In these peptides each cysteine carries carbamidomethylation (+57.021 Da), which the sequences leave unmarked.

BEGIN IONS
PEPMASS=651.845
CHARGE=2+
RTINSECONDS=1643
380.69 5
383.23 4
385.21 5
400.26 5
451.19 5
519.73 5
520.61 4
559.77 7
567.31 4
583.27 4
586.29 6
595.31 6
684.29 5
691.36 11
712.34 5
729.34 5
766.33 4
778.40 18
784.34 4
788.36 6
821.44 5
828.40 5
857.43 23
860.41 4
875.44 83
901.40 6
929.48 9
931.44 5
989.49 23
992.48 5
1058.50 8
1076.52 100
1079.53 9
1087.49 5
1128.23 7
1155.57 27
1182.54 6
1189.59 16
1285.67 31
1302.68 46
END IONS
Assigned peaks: 691.36 is y6, 778.40 is y7 +S, 875.44 is y8 +P, 989.49 is y9 +N, 1076.52 is y10 +S, 1189.59 is y11 +L, 595.31 is y11 2+, 380.69 is y7-H2O 2+, 857.43 is y8-H2O, 1058.50 is y10-H2O, 586.29 is y11-H2O 2+, 1302.68 is prec, 385.21 is internal PSLS
Ranked matches:
  ILSNPSLSSEQK (confidence 99%)
Modifications: none | Formula: C55H95N15O21 | Calculated mass: 1301.6827 Da | Matched intensity: 65% | Backbone bonds with an ion: 6 of 11 | Observed mass: 1301.675 Da

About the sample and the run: Digestion of the proteins employed trypsin. The mass spectrometer was timsTOF Pro.